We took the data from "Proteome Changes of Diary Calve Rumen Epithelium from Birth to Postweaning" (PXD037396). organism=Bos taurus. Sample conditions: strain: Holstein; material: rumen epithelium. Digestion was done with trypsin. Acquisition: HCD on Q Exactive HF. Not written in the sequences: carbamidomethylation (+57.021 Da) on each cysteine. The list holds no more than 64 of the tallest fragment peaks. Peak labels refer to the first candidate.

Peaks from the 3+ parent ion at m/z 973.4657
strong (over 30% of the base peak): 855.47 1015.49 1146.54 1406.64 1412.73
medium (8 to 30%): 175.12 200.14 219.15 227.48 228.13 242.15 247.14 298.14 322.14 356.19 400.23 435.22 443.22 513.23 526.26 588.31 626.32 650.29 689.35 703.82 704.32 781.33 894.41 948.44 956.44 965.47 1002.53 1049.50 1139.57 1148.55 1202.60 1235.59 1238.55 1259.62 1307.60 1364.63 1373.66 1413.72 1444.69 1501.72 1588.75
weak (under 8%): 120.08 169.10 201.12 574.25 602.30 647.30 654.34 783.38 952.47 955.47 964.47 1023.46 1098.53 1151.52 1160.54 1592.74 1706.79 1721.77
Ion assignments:
y1 +R 175.12
y5 650.29
y6 +M 781.33
y7 +I 894.41
y8 +E 1023.46
y9 +Q 1151.52
y10 +S 1238.55
y12 +PA 1406.64
y12^2 703.82
y14 +SV 1592.74
y15 +E 1721.77
b2 +NI 228.13
b3 +Q 356.19
b4 +S 443.22
b11 1098.53
b5-H2O 526.26
b9-H2O 952.47
a2 200.14
internal LGA 242.15
internal PASQE 513.23
y12^2 M+1 704.32
Suggested sequence: NIQSTPESLGAVESVPASQEIMSMQER
Certainty: 0.99
Precursor mass error: -1.5 ppm; Matched intensity: 34%; Species: Bos taurus; Measured neutral mass: 2917.375 Da; Stretches of unproven order: N1-I2, T5-A11, S14-V15, P16-A17, S23-E26